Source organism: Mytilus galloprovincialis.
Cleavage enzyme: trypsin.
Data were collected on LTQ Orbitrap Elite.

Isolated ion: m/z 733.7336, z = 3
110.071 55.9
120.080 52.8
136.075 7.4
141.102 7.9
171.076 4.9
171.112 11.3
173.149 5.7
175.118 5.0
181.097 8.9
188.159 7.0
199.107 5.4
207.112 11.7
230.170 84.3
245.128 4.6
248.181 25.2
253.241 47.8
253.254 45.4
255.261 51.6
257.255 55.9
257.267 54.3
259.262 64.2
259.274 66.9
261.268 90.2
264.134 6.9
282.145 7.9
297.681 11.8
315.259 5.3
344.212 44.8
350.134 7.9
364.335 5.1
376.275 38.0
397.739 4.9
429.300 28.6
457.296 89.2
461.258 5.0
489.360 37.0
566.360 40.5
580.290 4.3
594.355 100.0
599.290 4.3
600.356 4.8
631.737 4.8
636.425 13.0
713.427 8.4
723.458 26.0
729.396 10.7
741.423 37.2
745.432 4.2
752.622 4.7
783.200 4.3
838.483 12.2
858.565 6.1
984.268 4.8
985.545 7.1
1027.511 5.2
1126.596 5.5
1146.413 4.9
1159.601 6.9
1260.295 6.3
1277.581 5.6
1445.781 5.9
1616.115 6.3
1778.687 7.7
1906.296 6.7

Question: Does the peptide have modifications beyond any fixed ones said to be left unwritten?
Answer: Yes: a TMT 6/10/11-plex tag on the N-terminus and a TMT 6/10/11-plex tag on K15.

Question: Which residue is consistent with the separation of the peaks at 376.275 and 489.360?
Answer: Observed 113.085, residue mass 113.084, matched to leucine or isoleucine (L/I).

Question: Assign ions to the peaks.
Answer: 376.275 (y1); 489.360 (y2); 636.425 (y3); 723.458 (y4); 985.545 (y6); 344.212 (b1); 457.296 (b2); 594.355 (b3); 297.681 (b3 2+); 741.423 (b4); 461.258 (b6-H2O 2+); 429.300 (a2); 566.360 (a3); 713.427 (a4); 171.112 (int(PT-CO)); 181.097 (int(PT-H2O)); 199.107 (int(PT)); 245.128 (int(FP)); 350.134 (int(SFD)); 110.071 (imm H); 120.080 (imm F); 230.170 (intact tag)

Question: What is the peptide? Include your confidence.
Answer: [+229.1629]-NIHFPTTSSFDSFLK[+229.1629] - 99%

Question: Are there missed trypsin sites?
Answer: No.

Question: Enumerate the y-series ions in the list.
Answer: y1, y2, y3, y4 and y6.